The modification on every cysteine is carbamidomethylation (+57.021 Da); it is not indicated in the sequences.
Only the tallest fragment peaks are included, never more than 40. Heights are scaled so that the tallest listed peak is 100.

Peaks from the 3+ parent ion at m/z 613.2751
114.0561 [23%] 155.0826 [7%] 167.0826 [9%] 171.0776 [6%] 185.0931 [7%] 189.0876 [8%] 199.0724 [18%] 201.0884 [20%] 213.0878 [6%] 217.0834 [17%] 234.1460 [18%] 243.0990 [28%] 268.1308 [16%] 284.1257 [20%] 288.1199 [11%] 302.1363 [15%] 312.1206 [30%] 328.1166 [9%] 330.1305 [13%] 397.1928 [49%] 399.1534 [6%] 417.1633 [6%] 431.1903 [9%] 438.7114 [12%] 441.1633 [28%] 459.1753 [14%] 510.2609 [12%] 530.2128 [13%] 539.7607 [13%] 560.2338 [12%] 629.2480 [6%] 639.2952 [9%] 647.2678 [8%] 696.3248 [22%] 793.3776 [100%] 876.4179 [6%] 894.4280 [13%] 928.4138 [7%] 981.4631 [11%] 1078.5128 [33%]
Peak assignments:
| m/z | ion |
|---|---|
| 234.1460 | y2 +SK |
| 510.2609 | y4 +FE |
| 696.3248 | y6 +GE |
| 793.3776 | y7 +P |
| 397.1928 | y7²⁺ |
| 894.4280 | y8 +T |
| 981.4631 | y9 +S |
| 1078.5128 | y10 +P |
| 539.7607 | y10²⁺ |
| 114.0561 | b1 +(ac)-A |
| 243.0990 | b2 +E |
| 330.1305 | b3 +S |
| 459.1753 | b4 +E |
| 530.2128 | b5 +A |
| 876.4179 | y8-H2O |
| 438.7114 | y8-H2O²⁺ |
| 312.1206 | b3-H2O |
| 441.1633 | b4-H2O |
| 302.1363 | a3 |
| 155.0826 | int(PG) |
| 167.0826 | int(PS-H2O) |
| 171.0776 | int(ST-H2O) |
| 185.0931 | int(PS) |
| 189.0876 | int(ST) |
| 199.0724 | int(ES-H2O) |
| 201.0884 | int(EA) |
| 217.0834 | int(ES) |
| 284.1257 | int(PGE) |
| 288.1199 | int(SEA) |
| 417.1633 | int(ESEA) |
| 647.2678 | int(PGEFES) |
Best match: (ac)-AESEAETPSTPGEFESK
P(correct): 99%
Lower-ranked matches: n/a
Formula: C77H116N18O34
Monoisotopic mass: 1836.7901 Da
Mass error: +7.2 ppm
Share of listed intensity explained: 88%
Bonds covered: 12 of 16
Observed mass: 1836.803 Da

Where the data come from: The sample analysed here came from Homo sapiens. Peptides were produced with trypsin as the protease. The spectra were recorded with HCD fragmentation.